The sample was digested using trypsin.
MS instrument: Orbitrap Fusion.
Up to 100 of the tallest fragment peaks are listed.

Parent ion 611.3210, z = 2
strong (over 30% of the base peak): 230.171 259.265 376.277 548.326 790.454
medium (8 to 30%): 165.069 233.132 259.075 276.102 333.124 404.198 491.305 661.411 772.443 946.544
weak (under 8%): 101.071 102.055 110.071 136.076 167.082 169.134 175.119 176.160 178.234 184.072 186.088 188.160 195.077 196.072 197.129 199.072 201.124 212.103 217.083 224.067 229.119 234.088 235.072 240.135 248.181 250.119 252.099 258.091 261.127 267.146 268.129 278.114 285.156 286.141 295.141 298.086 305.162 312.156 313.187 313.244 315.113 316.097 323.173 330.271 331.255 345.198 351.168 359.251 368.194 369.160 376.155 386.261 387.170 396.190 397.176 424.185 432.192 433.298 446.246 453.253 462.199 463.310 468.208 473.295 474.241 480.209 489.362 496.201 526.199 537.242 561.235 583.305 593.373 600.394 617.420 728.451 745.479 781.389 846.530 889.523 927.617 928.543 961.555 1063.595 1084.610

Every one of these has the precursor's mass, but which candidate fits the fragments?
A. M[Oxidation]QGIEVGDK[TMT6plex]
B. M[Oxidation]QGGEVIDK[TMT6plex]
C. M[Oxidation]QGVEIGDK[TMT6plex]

C, M[Oxidation]QGVEIGDK[TMT6plex]. Matched b and y ions per candidate: 7 for A, 6 for B and 11 for C.

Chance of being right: 99%
Peak labels:
ion	m/z
y1	376.277
y2	491.305
y3	548.326
y4	661.411
y5	790.454
y6	889.523
y7	946.544
b2	276.102
b3	333.124
b4	432.192
b5	561.235
y1-NH3	359.251
y2-H2O	473.295
y5-H2O	772.443
b2-CH4SO	212.103
b2-H2O	258.091
b2-NH3	259.075
b3-H2O	315.113
b3-NH3	316.097
b4-CH4SO	368.194
a4	404.198
int(QG)	186.088
int(VE-CO)	201.124
int(VE)	229.119
int(GVE-H2O)	268.129
int(QGV)	285.156
int(GVE)	286.141
imm(Q)	101.071
imm(E)	102.055
cleaved tag	230.171